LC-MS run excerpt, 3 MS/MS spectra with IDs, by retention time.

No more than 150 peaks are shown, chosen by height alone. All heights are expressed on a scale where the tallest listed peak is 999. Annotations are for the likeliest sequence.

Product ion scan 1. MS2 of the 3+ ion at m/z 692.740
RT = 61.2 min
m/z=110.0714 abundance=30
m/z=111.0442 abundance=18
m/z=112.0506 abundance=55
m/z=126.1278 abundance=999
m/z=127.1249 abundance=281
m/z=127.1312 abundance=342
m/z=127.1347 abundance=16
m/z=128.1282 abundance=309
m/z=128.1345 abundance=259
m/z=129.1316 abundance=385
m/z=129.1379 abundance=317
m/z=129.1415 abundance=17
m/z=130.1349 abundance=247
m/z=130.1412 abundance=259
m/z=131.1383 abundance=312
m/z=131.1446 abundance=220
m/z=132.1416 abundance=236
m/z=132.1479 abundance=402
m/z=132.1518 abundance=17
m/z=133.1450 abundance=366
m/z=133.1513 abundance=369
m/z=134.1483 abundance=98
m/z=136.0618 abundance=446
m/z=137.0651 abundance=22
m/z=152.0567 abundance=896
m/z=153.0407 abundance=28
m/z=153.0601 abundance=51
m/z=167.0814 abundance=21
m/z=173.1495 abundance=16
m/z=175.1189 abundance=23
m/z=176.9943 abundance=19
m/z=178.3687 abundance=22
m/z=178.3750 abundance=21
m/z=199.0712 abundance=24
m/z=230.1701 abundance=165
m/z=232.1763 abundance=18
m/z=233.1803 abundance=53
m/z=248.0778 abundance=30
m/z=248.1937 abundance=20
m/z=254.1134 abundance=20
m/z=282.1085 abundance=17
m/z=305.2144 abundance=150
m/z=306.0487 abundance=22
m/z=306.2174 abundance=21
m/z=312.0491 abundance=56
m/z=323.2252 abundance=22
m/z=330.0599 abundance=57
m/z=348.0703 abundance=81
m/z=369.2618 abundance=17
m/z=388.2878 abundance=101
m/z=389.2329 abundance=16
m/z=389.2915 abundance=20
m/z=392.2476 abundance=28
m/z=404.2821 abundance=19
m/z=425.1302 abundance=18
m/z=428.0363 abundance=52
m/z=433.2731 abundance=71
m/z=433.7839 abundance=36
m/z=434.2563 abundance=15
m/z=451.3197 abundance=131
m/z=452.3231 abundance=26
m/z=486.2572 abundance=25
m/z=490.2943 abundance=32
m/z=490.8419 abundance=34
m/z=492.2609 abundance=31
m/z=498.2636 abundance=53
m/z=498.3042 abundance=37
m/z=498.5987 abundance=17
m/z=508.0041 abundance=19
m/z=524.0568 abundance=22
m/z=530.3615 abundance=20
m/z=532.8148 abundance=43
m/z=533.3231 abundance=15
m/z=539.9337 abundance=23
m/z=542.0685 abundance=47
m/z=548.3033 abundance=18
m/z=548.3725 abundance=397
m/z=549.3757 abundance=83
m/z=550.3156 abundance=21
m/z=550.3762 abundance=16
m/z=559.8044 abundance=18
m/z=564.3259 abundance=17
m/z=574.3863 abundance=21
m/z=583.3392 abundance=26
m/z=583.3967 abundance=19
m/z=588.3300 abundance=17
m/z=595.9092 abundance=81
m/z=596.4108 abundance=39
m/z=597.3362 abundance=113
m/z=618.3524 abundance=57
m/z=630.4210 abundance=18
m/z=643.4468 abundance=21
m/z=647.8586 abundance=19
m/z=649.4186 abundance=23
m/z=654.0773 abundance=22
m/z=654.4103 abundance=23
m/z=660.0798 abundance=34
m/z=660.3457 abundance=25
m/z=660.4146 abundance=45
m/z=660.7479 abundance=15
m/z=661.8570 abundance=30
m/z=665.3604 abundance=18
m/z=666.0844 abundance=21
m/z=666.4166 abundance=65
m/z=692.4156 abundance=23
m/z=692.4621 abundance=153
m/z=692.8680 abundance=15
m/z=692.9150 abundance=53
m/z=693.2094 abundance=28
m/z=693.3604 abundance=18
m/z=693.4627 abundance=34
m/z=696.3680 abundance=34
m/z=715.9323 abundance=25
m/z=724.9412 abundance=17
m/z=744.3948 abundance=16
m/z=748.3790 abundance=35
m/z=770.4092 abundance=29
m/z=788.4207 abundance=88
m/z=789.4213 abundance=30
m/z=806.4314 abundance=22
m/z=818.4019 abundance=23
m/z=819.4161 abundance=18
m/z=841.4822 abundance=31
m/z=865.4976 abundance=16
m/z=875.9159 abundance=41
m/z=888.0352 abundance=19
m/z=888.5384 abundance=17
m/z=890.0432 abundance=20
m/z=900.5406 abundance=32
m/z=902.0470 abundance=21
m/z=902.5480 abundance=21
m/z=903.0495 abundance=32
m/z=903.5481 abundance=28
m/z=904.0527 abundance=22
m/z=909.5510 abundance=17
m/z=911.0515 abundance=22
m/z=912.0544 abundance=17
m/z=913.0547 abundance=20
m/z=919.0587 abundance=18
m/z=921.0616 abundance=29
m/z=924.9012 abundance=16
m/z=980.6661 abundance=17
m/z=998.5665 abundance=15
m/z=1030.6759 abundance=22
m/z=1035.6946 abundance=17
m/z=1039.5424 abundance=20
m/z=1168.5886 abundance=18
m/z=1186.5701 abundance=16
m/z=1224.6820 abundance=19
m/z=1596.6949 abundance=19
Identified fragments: 126.1278 tag reporter; 132.1479 tag reporter; 548.3725 y2; 129.1316 tag reporter; 133.1513 tag reporter; 133.1450 tag reporter; 127.1312 tag reporter; 129.1379 tag reporter; 131.1383 tag reporter; 128.1282 tag reporter; 127.1249 tag reporter; 128.1345 tag reporter; 130.1412 tag reporter; 130.1349 tag reporter; 132.1416 tag reporter; 131.1446 tag reporter; 305.2144 whole tag; 451.3197 y1; 134.1483 tag reporter; 788.4207 b5-H3PO4; 549.3757 y2 iso1; 595.9092 y5 2+; 433.2731 b1; 618.3524 b3; 660.4146 p-H3PO4 3+ iso1; 596.4108 y5 2+ iso1; 660.0798 p-H3PO4 3+; 490.8419 y3 2+; 490.2943 b2; 789.4213 b5-H3PO4 iso1; 452.3231 y1 iso1; 715.9323 b8-H3PO4 2+; 306.2174 whole tag iso1; 530.3615 y2-H2O; 630.4210 y6-H3PO4 2+; 132.1518 tag reporter; 980.6661 y3; 129.1415 tag reporter; 550.3762 y2 iso2; 127.1347 tag reporter; 998.5665 b7-H3PO4; 660.7479 p-H3PO4 3+ iso2
Suggested sequence: [TMTpro]-QGQTS[Phospho]PIK[TMTpro]PK[TMTpro] (highly likely, 95%)
PTMs: a TMTpro tag on the N-terminus, phosphorylation on S5, a TMTpro tag on K8 and a TMTpro tag on K10
Matched intensity: 60%

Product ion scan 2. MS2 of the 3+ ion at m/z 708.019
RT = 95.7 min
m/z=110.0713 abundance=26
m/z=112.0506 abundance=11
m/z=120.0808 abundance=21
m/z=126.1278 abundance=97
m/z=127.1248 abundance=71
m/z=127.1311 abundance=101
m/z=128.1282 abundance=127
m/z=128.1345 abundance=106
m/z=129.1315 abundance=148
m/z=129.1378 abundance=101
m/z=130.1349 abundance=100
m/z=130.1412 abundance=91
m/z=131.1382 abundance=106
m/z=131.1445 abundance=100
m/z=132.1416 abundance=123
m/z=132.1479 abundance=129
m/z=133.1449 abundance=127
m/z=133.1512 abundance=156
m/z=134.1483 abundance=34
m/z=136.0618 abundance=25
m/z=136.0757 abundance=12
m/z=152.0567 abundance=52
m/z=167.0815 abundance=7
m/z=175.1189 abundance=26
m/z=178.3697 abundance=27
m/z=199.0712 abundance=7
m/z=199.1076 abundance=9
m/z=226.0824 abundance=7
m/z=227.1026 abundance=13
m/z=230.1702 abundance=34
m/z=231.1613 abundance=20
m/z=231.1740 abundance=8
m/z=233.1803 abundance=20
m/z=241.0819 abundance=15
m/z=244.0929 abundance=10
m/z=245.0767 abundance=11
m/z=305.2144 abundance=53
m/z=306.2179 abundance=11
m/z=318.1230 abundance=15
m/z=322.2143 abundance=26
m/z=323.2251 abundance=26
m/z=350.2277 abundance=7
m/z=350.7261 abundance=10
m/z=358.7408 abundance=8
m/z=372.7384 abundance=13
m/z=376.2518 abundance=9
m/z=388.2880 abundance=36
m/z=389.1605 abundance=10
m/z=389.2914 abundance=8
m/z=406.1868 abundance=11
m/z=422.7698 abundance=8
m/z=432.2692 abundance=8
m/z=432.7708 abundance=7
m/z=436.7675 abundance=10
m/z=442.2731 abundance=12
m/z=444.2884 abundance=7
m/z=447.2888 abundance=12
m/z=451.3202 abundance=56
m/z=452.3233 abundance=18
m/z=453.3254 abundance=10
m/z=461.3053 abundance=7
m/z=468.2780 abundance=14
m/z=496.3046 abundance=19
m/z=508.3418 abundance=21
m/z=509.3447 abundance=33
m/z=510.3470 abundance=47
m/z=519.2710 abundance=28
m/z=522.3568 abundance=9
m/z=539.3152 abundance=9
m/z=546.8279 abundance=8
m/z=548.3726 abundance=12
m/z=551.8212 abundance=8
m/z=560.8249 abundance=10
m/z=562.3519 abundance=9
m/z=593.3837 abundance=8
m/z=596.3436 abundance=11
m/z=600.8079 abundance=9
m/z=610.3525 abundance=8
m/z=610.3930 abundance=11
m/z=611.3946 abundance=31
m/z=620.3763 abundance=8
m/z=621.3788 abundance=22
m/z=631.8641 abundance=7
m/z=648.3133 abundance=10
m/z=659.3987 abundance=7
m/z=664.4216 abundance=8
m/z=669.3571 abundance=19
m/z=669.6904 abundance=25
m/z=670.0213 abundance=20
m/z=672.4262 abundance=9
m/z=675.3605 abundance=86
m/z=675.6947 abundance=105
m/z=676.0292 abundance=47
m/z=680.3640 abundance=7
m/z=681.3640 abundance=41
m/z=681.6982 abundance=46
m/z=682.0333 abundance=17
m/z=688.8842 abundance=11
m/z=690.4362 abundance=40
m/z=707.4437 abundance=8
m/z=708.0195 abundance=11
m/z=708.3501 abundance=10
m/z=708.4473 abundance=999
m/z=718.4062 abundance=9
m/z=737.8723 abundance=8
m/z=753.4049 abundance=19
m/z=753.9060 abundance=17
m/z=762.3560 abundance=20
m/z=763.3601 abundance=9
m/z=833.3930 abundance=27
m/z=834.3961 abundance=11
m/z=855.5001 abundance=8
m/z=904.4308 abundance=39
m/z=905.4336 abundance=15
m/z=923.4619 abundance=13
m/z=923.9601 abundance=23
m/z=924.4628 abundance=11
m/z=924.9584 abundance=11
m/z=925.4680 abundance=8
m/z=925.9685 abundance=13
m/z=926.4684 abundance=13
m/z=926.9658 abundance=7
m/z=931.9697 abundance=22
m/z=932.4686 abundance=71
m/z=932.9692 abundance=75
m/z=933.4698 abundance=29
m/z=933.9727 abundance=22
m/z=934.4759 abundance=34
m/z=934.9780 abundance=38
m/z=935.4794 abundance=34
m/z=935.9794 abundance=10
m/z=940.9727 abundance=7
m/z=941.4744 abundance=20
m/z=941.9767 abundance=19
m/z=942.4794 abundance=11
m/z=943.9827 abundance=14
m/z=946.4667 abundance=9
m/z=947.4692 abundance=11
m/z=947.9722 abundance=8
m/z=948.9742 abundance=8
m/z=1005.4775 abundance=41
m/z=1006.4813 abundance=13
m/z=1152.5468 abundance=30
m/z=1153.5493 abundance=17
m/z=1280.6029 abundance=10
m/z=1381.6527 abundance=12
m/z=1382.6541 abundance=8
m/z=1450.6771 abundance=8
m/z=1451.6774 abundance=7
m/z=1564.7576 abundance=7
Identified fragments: 133.1512 tag reporter; 129.1315 tag reporter; 132.1479 tag reporter; 128.1282 tag reporter; 133.1449 tag reporter; 132.1416 tag reporter; 128.1345 tag reporter; 131.1382 tag reporter; 675.6947 p-H3PO4 3+ iso1; 127.1311 tag reporter; 129.1378 tag reporter; 130.1349 tag reporter; 131.1445 tag reporter; 126.1278 tag reporter; 130.1412 tag reporter; 675.3605 p-H3PO4 3+; 127.1248 tag reporter; 305.2144 whole tag; 676.0292 p-H3PO4 3+ iso2; 1005.4775 y9; 904.4308 y8; 134.1483 tag reporter; 1152.5468 y10; 519.2710 y4; 833.3930 y7; 175.1189 y1; 322.2143 b3-H3PO4 2+; 120.0808 immonium F; 762.3560 y6; 231.1613 b1 2+; 753.4049 b11-H3PO4 2+; 753.9060 b11-H3PO4 2+ iso1; 1153.5493 y10 iso1; 318.1230 y2-NH3; 905.4336 y8 iso1; 1006.4813 y9 iso1; 372.7384 b4-H3PO4 2+; 1381.6527 y12; 596.3436 b8-H3PO4 2+; 406.1868 y3; 834.3961 y7 iso1; 688.8842 b10-H3PO4 2+; 306.2179 whole tag iso1; 708.0195 p 3+; 708.3501 p 3+ iso1; 1280.6029 y11; 436.7675 b5-H3PO4 2+; 389.1605 y3-NH3; 648.3133 y5; 560.8249 b7-H3PO4 2+; 763.3601 y6 iso1; 600.8079 b7-H2O 2+; 1450.6771 y13-H3PO4; 1382.6541 y12 iso1; 737.8723 b10 2+; 631.8641 b9-H3PO4 2+; 1451.6774 y13-H3PO4 iso1
Suggested sequence: [TMTpro]-RLS[Phospho]TQFTAANELAC[Carbamidomethyl]R (almost certain, 98%)
PTMs: a TMTpro tag on the N-terminus, phosphorylation on S3 and carbamidomethylation on C14
Matched intensity: 50%

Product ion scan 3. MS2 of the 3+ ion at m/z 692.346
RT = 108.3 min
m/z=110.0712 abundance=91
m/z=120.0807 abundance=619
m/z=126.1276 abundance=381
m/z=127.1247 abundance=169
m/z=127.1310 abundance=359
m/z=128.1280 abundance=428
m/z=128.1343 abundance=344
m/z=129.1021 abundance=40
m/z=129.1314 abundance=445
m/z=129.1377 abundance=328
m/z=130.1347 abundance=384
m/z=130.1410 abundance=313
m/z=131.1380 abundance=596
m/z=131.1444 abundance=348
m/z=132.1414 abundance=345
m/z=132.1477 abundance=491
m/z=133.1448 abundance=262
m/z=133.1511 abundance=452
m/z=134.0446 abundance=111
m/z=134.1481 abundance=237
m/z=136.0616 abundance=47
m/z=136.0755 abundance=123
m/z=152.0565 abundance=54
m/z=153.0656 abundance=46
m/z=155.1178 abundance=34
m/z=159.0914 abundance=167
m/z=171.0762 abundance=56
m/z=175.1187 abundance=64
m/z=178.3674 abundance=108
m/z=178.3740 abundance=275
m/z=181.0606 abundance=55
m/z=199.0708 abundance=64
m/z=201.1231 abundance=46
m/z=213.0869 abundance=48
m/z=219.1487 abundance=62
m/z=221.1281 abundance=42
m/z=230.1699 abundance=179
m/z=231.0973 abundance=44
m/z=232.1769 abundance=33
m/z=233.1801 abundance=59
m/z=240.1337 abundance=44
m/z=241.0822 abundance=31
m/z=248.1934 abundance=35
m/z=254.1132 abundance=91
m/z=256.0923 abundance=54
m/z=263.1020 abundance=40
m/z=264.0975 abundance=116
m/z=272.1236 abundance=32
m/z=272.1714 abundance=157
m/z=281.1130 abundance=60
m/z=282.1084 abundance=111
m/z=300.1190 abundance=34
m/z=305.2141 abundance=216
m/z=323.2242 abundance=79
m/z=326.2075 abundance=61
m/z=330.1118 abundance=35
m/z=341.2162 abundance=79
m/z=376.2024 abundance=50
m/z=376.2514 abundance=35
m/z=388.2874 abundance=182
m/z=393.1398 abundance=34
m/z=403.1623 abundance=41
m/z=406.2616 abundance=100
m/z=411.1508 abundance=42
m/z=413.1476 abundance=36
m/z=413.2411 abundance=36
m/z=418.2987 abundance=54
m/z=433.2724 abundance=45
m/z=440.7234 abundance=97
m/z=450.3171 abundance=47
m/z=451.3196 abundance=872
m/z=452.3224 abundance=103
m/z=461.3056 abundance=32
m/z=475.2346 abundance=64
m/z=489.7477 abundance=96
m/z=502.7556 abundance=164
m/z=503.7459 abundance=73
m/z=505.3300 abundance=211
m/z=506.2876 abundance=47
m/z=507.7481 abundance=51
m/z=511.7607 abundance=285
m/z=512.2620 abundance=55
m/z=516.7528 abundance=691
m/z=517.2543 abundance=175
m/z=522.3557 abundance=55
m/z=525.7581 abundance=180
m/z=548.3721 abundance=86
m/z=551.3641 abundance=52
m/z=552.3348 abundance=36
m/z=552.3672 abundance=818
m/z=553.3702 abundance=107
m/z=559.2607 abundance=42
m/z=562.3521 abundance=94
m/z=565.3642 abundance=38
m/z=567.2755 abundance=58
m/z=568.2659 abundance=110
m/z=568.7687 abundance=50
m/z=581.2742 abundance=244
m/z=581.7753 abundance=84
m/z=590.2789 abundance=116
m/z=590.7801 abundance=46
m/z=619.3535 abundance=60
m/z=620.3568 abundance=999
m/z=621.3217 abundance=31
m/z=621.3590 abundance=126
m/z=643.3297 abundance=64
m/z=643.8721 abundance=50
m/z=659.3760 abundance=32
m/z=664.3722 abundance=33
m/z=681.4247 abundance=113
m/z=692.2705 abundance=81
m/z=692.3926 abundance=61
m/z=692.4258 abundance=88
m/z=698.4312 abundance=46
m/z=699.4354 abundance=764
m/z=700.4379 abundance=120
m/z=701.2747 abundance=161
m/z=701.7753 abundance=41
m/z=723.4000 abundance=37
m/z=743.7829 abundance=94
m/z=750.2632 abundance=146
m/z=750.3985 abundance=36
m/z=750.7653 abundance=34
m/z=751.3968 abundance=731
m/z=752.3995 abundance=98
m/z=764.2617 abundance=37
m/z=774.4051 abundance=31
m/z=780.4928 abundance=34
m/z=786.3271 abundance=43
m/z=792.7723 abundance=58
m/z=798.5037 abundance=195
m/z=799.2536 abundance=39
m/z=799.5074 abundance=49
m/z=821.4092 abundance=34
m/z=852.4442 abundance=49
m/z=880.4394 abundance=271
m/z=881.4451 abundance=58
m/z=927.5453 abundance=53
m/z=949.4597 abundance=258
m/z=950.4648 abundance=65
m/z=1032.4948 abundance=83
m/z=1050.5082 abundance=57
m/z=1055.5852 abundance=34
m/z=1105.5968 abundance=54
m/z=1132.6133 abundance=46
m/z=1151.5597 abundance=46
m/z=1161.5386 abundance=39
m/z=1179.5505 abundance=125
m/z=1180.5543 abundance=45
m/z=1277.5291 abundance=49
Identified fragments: 620.3568 b3; 451.3196 y1; 552.3672 y2; 699.4354 y3; 751.3968 b4; 120.0807 immonium F; 131.1380 tag reporter; 132.1477 tag reporter; 133.1511 tag reporter; 129.1314 tag reporter; 128.1280 tag reporter; 130.1347 tag reporter; 126.1276 tag reporter; 127.1310 tag reporter; 131.1444 tag reporter; 132.1414 tag reporter; 128.1343 tag reporter; 129.1377 tag reporter; 130.1410 tag reporter; 880.4394 b5; 133.1448 tag reporter; 949.4597 b6-H3PO4; 134.1481 tag reporter; 305.2141 whole tag; 505.3300 b2; 798.5037 y4; 127.1247 tag reporter; 621.3590 b3 iso1; 1179.5505 b8-H3PO4; 700.4379 y3 iso1; 681.4247 y3-H2O; 553.3702 y2 iso1; 452.3224 y1 iso1; 406.2616 b1; 752.3995 b4 iso1; 341.2162 y3-H2O 2+; 950.4648 b6-H3PO4 iso1; 881.4451 b5 iso1; 1050.5082 b7-H3PO4; 927.5453 y5; 852.4442 a5; 799.5074 y4 iso1; 1277.5291 b8; 213.0869 TE-H2O internal; 506.2876 y6-NH3 2+; 1180.5543 b8-H3PO4 iso1; 231.0973 TE internal; 723.4000 a4; 780.4928 y4-H2O
Suggested sequence: [TMTpro]-TVDMES[Phospho]TEVFTK[TMTpro] (almost certain, 98%)
PTMs: a TMTpro tag on the N-terminus, phosphorylation on S6 and a TMTpro tag on K12
Matched intensity: 63%

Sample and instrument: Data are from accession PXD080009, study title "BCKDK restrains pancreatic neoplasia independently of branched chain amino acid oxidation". Source organism: Mus musculus. Sample conditions: material: pancreas tissue; extract: phosphopeptide enrichment (Fe-NTA). Proteins were subjected to digestion with trypsin. Spectra from Orbitrap Fusion Lumos, fragmentation method HCD.